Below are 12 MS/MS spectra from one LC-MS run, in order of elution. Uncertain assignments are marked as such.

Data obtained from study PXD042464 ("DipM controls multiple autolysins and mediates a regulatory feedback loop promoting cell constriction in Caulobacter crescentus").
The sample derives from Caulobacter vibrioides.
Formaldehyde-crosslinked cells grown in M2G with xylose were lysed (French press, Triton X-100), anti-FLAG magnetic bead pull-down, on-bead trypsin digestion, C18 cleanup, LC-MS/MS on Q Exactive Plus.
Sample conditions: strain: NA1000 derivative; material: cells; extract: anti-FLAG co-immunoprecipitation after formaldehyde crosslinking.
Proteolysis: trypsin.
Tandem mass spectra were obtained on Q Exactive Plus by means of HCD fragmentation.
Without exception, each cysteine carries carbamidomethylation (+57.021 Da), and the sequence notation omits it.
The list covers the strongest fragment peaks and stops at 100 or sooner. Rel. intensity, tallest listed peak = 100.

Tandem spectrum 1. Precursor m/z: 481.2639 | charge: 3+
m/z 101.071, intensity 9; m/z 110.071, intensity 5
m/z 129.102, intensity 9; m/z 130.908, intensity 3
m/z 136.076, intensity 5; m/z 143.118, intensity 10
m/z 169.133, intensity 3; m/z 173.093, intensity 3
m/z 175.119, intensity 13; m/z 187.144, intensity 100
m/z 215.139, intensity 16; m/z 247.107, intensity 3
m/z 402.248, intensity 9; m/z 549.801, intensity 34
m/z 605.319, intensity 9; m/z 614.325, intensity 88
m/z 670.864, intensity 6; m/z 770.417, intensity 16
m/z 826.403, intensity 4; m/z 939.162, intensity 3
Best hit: TLEATRPAAEVQR - 99%
Theoretical neutral mass: 1440.7685 Da
Mass error: +1.0 ppm
Backbone bonds with an ion: 6 of 12
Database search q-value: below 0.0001
Ion assignments: 101.07 = immonium Q | 173.09 = internal AT | 175.12 = y1 | 187.14 = a2 | 215.14 = b2 | 402.25 = y3 | 549.80 = y10^2+ | 605.32 = y11-18^2+ | 614.33 = y11^2+ | 670.86 = y12^2+ | 770.42 = y7

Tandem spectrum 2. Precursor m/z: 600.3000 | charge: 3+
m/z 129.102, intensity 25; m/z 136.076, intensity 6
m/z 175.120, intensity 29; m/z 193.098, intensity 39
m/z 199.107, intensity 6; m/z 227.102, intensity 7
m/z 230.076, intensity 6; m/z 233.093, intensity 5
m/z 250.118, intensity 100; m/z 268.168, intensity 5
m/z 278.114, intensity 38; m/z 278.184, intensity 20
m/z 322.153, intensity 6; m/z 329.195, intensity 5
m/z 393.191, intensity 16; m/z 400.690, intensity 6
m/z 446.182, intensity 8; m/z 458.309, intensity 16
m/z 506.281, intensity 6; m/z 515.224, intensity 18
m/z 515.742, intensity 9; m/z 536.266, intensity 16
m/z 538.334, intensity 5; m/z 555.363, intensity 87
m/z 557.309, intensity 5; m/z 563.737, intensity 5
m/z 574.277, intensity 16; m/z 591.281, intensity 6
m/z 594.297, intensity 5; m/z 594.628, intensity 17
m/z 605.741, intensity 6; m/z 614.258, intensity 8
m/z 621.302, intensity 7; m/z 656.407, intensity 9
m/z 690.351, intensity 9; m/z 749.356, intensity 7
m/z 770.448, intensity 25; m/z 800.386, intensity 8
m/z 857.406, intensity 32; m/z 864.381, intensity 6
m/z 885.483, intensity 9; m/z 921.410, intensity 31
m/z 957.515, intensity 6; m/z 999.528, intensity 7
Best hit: CREKPENDNTPGILR - 99%
Theoretical neutral mass: 1797.8792 Da
Mass error: -0.6 ppm
Backbone bonds with an ion: 9 of 14
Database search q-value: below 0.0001
Ion assignments: 175.12 = y1 | 199.11 = internal TP | 227.10 = internal PE | 230.08 = internal ND | 268.17 = internal PGI | 278.18 = y5^2+ | 400.69 = b6^2+ | 446.18 = b3 | 458.31 = y4 | 515.22 = b8^2+ | 538.33 = y5-17 | 555.36 = y5 | 563.74 = b9-17^2+ | 574.28 = b4 | 594.30 = p-18^3+ | 594.63 = p-17^3+ | 614.26 = b10-17^2+ | 656.41 = y6 | 770.45 = y7 | 800.39 = b6 | 885.48 = y8 | 999.53 = y9

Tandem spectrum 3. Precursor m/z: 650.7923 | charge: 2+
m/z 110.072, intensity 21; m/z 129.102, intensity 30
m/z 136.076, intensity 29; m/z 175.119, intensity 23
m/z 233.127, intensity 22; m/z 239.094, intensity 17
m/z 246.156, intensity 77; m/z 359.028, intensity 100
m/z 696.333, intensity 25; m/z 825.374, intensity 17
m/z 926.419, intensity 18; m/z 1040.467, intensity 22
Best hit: YPNTEYATDAR - 99%
Theoretical neutral mass: 1299.5731 Da
Mass error: -2.4 ppm
Backbone bonds with an ion: 6 of 10
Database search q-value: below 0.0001
Ion assignments: 136.08 = immonium Y | 175.12 = y1 | 233.13 = a2 | 246.16 = y2 | 696.33 = y6 | 825.37 = y7 | 926.42 = y8 | 1040.47 = y9

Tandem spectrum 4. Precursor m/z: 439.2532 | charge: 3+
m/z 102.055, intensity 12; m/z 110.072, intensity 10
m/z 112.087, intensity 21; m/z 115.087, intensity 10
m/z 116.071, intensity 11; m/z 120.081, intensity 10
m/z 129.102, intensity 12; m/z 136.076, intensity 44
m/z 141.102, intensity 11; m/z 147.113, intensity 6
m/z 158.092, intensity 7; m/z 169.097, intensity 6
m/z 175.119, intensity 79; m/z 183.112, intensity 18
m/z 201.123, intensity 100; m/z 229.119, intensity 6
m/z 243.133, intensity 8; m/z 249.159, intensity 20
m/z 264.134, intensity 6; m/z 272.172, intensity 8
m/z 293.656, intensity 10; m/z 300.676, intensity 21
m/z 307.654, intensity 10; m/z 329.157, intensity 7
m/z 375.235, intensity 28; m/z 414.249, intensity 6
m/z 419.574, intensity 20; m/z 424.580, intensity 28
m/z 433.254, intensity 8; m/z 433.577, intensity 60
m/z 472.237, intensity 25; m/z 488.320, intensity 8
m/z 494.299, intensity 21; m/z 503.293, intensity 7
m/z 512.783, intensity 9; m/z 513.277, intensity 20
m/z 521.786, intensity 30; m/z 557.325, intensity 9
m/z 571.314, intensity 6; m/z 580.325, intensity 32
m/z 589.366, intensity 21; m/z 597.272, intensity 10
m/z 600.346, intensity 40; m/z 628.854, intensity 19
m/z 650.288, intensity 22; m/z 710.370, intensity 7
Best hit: RGDRELTITVR - 99%
Theoretical neutral mass: 1314.7368 Da
Mass error: +0.7 ppm
Backbone bonds with an ion: 9 of 10
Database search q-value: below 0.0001
Ion assignments: 102.06 = immonium E | 112.09 = immonium R-17 | 158.09 = y1-17 | 175.12 = y1 | 183.11 = internal TV-18 | 201.12 = internal TV | 243.13 = b4^2+ | 307.65 = b5^2+ | 329.16 = b3 | 375.24 = y3 | 433.25 = p-18^3+ | 433.58 = p-17^3+ | 488.32 = y4 | 494.30 = y8^2+ | 512.78 = b9-18^2+ | 513.28 = b9-17^2+ | 521.79 = b9^2+ | 571.31 = b10^2+ | 580.33 = y10^2+ | 589.37 = y5 | 597.27 = b5-17

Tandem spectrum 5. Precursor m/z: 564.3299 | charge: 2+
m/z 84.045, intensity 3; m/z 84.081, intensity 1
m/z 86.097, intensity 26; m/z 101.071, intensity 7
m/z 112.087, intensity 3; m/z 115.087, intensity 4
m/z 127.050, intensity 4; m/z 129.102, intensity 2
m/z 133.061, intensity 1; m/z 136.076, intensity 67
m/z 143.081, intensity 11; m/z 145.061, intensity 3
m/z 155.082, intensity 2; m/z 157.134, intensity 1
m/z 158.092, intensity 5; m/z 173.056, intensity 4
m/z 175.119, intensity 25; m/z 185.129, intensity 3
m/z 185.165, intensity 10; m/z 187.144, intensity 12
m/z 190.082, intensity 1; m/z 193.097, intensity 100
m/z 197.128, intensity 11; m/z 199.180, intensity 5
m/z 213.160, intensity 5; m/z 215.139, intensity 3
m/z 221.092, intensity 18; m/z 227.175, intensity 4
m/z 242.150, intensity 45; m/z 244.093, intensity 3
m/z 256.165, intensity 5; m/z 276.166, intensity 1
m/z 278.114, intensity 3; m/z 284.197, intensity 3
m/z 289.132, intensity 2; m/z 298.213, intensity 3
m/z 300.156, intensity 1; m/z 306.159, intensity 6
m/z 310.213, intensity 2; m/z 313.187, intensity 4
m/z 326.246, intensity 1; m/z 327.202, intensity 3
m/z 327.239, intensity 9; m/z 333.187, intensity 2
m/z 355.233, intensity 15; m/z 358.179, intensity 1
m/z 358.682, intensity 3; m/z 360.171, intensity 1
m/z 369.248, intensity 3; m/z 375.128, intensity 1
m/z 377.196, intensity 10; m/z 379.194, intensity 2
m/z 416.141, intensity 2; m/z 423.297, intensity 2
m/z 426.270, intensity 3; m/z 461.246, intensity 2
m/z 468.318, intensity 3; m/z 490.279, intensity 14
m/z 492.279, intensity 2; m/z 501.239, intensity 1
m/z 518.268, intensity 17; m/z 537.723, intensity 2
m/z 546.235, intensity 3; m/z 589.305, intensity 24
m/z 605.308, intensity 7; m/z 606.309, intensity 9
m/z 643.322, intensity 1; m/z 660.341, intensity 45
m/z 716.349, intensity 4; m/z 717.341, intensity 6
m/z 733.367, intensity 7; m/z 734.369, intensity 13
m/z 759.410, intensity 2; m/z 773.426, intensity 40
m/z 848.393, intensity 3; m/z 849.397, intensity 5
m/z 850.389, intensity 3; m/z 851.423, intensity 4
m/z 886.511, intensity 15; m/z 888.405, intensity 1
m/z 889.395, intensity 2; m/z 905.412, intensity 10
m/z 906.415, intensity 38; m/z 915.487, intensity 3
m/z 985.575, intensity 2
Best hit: AAVILAAGQGTR - 99%
Theoretical neutral mass: 1126.6459 Da
Mass error: -0.5 ppm
Backbone bonds with an ion: 10 of 11
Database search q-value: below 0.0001
Ion assignments: 84.05 = immonium Q-17 | 86.10 = immonium L/I | 101.07 = immonium Q | 112.09 = immonium R-17 | 115.09 = a2 | 143.08 = b2 | 158.09 = y1-17 | 175.12 = y1 | 242.15 = b3 | 256.17 = internal LAA | 276.17 = y2 | 284.20 = internal AVI | 298.21 = internal ILA | 313.19 = internal LAAG | 326.25 = internal VIL | 327.24 = a4 | 333.19 = y3 | 355.23 = b4 | 369.25 = internal ILAA | 461.25 = y4 | 468.32 = b5 | 501.24 = y5-17 | 518.27 = y5 | 589.31 = y6 | 660.34 = y7 | 773.43 = y8 | 886.51 = y9 | 985.58 = y10
Further peaks fit a co-eluting peptide: GYGDQDLAMR (2+), giving 221.09 = b2 | 278.11 = b3 | 306.16 = y2 | 377.20 = y3 | 490.28 = y4 | 605.31 = y5 | 733.37 = y6 | 848.39 = y7 | 905.41 = y8

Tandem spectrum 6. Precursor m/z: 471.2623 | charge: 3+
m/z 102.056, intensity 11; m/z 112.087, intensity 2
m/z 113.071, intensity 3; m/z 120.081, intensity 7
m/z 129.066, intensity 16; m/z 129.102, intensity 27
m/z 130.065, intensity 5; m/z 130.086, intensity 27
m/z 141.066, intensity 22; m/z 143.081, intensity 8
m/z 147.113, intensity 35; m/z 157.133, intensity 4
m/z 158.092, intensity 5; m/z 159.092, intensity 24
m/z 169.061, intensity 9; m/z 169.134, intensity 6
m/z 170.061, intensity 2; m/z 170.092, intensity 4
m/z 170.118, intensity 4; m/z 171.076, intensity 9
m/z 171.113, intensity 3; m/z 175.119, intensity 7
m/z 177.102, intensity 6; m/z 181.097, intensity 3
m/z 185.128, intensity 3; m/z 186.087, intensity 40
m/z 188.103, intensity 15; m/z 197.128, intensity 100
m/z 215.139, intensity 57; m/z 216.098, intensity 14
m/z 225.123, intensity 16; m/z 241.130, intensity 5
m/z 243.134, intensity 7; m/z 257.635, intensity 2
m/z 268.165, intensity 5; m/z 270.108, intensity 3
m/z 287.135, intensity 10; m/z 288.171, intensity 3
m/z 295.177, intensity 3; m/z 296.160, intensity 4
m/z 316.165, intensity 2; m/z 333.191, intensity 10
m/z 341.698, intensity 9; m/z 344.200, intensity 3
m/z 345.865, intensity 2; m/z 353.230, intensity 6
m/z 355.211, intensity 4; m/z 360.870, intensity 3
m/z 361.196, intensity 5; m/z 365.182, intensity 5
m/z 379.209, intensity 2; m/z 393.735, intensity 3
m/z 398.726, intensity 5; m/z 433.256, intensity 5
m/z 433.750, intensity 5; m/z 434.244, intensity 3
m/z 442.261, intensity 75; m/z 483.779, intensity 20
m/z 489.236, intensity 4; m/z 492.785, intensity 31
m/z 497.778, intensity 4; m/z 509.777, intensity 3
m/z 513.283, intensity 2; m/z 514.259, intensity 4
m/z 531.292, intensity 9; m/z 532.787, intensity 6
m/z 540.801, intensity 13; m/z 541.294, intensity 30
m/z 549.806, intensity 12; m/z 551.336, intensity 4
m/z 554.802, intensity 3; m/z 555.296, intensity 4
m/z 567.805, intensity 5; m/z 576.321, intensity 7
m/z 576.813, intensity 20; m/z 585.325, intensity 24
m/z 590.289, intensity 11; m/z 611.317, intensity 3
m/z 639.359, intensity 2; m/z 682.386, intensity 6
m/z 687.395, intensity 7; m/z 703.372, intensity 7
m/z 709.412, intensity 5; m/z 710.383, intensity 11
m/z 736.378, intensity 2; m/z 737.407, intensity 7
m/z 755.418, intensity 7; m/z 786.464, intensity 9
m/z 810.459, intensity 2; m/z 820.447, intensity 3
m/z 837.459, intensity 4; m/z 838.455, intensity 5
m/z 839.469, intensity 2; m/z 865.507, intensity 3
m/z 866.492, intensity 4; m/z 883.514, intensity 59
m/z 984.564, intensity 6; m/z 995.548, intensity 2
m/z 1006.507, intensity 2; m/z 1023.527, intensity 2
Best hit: ELANTPVRPTWK - 99%
Theoretical neutral mass: 1410.7619 Da
Mass error: +2.2 ppm
Backbone bonds with an ion: 10 of 11
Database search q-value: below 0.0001
Ion assignments: 102.06 = a1 | 112.09 = immonium R-17 | 129.10 = y1-18 | 130.09 = y1-17 | 147.11 = y1 | 157.13 = internal LA-28 | 158.09 = internal AN-28 | 159.09 = immonium W | 169.13 = internal PV-28 | 185.13 = internal LA | 186.09 = internal AN | 188.10 = internal NT-28 | 197.13 = internal PV | 215.14 = a2 | 216.10 = internal NT | 225.12 = b2-18 | 243.13 = b2 | 257.64 = y4-17^2+ | 287.14 = internal ANT | 296.16 = b3-18 | 316.17 = y2-17 | 333.19 = y2 | 344.20 = y5^2+ | 353.23 = internal PVR | 355.21 = internal RPT | 393.74 = y6^2+ | 433.26 = y7-18^2+ | 433.75 = y7-17^2+ | 434.24 = y3 | 442.26 = y7^2+ | 483.78 = y8-18^2+ | 492.79 = y8^2+ | 513.28 = y4-18 | 531.29 = y4 | 540.80 = y9-18^2+ | 541.29 = y9-17^2+ | 549.81 = y9^2+ | 576.32 = y10-18^2+ | 576.81 = y10-17^2+ | 585.33 = y10^2+ | 687.40 = y5 | 737.41 = internal PVRPTW | 786.46 = y6 | 865.51 = y7-18 | 866.49 = y7-17 | 883.51 = y7 | 984.56 = y8
Further peaks fit a co-eluting peptide: LERDPVITQADR (3+), giving 175.12 = y1 | 514.26 = b4 | 590.29 = y5 | 611.32 = b5 | 703.37 = y6 | 710.38 = b6

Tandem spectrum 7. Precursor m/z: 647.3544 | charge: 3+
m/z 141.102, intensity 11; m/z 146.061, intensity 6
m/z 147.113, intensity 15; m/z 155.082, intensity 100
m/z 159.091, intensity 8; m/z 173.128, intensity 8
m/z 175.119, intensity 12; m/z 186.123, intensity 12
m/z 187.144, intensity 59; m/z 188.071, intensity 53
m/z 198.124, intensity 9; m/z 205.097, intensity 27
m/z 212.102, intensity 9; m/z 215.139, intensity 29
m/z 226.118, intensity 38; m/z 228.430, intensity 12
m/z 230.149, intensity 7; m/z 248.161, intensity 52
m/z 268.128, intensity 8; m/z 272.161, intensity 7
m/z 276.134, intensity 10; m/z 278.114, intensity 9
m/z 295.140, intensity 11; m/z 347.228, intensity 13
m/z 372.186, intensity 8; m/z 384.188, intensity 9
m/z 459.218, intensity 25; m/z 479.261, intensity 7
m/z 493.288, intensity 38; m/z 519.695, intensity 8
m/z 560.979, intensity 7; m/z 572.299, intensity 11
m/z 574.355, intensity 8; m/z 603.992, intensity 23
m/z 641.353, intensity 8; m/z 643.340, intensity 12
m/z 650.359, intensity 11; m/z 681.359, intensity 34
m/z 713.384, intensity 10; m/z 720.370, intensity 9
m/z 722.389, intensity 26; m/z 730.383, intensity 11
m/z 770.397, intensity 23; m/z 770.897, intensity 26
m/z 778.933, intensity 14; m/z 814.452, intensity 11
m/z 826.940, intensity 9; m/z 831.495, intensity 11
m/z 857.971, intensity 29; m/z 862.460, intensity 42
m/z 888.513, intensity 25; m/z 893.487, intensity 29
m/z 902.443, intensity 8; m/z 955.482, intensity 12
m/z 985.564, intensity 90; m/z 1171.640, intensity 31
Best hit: GPASALSGKGEPGGSINIVTK - 99%
Theoretical neutral mass: 1939.0375 Da
Mass error: +2.0 ppm
Backbone bonds with an ion: 14 of 20
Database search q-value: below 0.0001
Ion assignments: 147.11 = y1 | 155.08 = b2 | 186.12 = internal GK | 198.12 = a3 | 212.10 = internal PGG | 226.12 = b3 | 230.15 = y2-18 | 248.16 = y2 | 272.16 = internal SAL | 295.14 = b4-18 | 347.23 = y3 | 372.19 = internal GKGE | 384.19 = b5 | 479.26 = b6-18 | 493.29 = y10^2+ | 574.36 = y5 | 641.35 = p-18^3+ | 650.36 = y13^2+ | 713.38 = y15-18^2+ | 722.39 = y15^2+ | 778.93 = y16^2+ | 814.45 = y17^2+ | 831.50 = y8 | 857.97 = y18^2+ | 888.51 = y9 | 893.49 = y19^2+ | 955.48 = b11 | 985.56 = y10 | 1171.64 = y12

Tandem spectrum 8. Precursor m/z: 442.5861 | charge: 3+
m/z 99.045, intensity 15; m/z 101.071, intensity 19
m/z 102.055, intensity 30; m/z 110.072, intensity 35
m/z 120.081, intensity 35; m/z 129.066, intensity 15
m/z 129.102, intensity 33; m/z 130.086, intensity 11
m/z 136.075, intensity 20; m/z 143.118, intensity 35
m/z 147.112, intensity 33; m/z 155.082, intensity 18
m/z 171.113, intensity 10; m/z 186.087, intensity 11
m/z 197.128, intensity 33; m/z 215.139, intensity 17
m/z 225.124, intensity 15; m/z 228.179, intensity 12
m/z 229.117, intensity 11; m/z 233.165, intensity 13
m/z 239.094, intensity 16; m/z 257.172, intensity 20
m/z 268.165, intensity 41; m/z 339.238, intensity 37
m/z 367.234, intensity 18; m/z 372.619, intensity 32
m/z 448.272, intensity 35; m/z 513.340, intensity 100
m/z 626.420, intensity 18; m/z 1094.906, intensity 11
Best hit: ELGSQGQIPGLVK - 90%
Theoretical neutral mass: 1324.7351 Da
Mass error: +1.1 ppm
Backbone bonds with an ion: 3 of 12
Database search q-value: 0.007
Ion assignments: 101.07 = immonium Q | 102.06 = a1 | 129.10 = y1-18 | 130.09 = y1-17 | 147.11 = y1 | 215.14 = a2 | 225.12 = b2-18 | 257.17 = y5^2+ | 268.17 = internal IPG | 367.23 = internal PGLV | 513.34 = y5 | 626.42 = y6

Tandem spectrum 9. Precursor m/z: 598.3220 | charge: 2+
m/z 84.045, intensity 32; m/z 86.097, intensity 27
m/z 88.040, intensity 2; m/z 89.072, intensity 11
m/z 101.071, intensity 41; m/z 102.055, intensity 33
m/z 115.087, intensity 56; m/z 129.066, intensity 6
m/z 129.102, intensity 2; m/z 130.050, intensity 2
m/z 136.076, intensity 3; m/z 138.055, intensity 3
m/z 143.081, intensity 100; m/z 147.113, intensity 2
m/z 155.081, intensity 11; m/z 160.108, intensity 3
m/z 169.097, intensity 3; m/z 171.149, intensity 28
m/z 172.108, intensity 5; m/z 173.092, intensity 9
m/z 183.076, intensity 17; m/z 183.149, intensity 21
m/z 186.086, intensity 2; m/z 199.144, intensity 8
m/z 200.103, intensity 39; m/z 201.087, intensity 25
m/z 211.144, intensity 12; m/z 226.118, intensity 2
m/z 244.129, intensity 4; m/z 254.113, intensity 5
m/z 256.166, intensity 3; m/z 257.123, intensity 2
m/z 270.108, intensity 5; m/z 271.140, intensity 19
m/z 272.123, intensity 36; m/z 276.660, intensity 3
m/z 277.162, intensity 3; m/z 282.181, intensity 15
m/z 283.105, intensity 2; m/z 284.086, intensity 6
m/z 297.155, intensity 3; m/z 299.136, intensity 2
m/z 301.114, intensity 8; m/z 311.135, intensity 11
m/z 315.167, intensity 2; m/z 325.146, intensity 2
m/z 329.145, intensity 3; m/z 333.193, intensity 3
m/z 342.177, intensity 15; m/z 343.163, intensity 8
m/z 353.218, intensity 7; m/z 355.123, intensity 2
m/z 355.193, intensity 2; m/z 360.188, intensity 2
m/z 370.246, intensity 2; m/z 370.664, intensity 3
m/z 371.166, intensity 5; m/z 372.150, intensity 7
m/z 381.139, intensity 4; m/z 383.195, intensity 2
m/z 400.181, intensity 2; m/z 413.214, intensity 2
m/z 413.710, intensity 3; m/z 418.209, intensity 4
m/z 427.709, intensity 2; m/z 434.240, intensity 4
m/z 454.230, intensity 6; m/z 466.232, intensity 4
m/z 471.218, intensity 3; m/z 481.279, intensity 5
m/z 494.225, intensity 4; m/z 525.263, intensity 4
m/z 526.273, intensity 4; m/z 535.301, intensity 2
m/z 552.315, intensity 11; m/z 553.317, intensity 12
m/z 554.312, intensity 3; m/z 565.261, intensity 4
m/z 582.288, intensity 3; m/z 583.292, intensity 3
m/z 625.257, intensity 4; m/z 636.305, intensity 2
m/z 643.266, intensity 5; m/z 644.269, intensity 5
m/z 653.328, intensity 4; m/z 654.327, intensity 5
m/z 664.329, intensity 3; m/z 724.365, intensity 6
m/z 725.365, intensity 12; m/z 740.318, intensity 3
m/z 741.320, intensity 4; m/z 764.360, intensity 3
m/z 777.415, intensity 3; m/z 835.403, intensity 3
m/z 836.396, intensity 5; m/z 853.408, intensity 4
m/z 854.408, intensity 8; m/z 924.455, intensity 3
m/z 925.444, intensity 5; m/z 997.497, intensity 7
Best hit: VVGYLTETWK - 90%
Theoretical neutral mass: 1194.6285 Da
Mass error: +0.8 ppm
Backbone bonds with an ion: 7 of 9
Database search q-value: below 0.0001
Ion assignments: 84.05 = immonium E-18 | 86.10 = immonium L/I | 102.06 = immonium E | 129.10 = y1-18 | 136.08 = immonium Y | 147.11 = y1 | 171.15 = a2 | 199.14 = b2 | 256.17 = b3 | 333.19 = y2 | 434.24 = y3 | 664.33 = y5 | 777.42 = y6 | 997.50 = y8

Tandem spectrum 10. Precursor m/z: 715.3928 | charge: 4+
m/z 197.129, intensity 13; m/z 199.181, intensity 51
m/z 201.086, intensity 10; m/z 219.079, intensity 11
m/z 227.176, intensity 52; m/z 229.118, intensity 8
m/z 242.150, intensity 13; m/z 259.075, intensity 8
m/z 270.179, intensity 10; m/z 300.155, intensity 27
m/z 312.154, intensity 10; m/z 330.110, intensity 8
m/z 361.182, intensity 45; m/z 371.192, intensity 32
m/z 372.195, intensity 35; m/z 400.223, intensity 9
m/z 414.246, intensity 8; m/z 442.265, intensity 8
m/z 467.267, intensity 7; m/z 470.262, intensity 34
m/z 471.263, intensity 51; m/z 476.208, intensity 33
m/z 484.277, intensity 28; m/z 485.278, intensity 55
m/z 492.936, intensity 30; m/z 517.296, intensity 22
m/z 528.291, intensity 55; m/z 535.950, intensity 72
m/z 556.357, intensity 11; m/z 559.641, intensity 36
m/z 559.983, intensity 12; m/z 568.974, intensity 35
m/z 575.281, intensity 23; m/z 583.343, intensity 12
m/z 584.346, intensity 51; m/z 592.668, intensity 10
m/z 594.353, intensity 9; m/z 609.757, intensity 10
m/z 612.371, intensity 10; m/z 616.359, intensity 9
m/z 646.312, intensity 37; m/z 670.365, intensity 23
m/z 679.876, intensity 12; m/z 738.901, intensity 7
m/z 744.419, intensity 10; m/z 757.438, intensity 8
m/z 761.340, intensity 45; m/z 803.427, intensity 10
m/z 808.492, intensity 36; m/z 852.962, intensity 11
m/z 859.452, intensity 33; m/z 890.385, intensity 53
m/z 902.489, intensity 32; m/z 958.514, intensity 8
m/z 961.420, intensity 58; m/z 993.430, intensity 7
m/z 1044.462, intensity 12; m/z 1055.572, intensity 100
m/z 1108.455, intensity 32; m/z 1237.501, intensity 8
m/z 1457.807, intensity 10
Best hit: SMKPAEALANKVVHEVVPVDQVVEAAK - 90%
Theoretical neutral mass: 2857.5372 Da
Mass error: +1.7 ppm
Backbone bonds with an ion: 11 of 26
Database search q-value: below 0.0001
Ion assignments: 219.08 = b2 | 300.16 = internal VEA | 312.15 = internal PVD | 371.19 = internal VEAA | 400.22 = y4-18 | 492.94 = b14^3+ | 517.30 = y5 | 528.29 = y10^2+ | 535.95 = b15^3+ | 568.97 = b16^3+ | 616.36 = y6 | 670.37 = b13^2+ | 738.90 = b14^2+ | 744.42 = y7 | 803.43 = b15^2+ | 852.96 = b16^2+ | 859.45 = y8 | 902.49 = b17^2+ | 958.51 = y9 | 1055.57 = y10

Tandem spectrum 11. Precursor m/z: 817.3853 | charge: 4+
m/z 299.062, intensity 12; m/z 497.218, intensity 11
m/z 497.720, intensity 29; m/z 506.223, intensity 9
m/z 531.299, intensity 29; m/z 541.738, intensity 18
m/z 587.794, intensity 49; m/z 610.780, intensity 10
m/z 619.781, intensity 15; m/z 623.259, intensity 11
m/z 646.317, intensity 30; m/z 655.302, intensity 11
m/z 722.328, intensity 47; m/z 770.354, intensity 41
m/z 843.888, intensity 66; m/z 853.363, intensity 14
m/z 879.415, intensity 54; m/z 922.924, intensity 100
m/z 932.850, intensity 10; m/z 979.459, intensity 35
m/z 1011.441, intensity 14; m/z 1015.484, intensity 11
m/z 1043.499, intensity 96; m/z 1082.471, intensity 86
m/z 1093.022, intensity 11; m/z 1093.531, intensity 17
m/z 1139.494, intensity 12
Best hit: DAHPMAVMTGAVGALSAFYSDSINVDDARER - 99%
Theoretical neutral mass: 3265.5132 Da
Mass error: -0.3 ppm
Backbone bonds with an ion: 15 of 30
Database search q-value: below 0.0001
Ion assignments: 497.22 = b10-18^2+ | 506.22 = b10^2+ | 531.30 = y4 | 541.74 = b11^2+ | 587.79 = y10^2+ | 610.78 = b13-18^2+ | 619.78 = b13^2+ | 623.26 = b6 | 646.32 = y5 | 655.30 = b14^2+ | 722.33 = b7 | 770.35 = y13^2+ | 843.89 = y14^2+ | 853.36 = b8 | 879.42 = y15^2+ | 922.92 = y16^2+ | 979.46 = y17^2+ | 1011.44 = b10 | 1043.50 = y19^2+ | 1082.47 = b11 | 1093.02 = y20^2+ | 1093.53 = y20^2+ 13C

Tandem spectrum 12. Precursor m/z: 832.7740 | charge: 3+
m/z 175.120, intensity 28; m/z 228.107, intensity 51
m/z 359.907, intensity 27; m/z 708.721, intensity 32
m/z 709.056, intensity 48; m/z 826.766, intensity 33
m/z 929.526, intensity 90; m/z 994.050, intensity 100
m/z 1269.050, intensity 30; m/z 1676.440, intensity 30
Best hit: DGSLHETTALSLATQVLEALRDR - 60%
Ion assignments: 175.12 = y1 | 826.77 = p-18^3+ | 929.53 = y17^2+ | 994.05 = y18^2+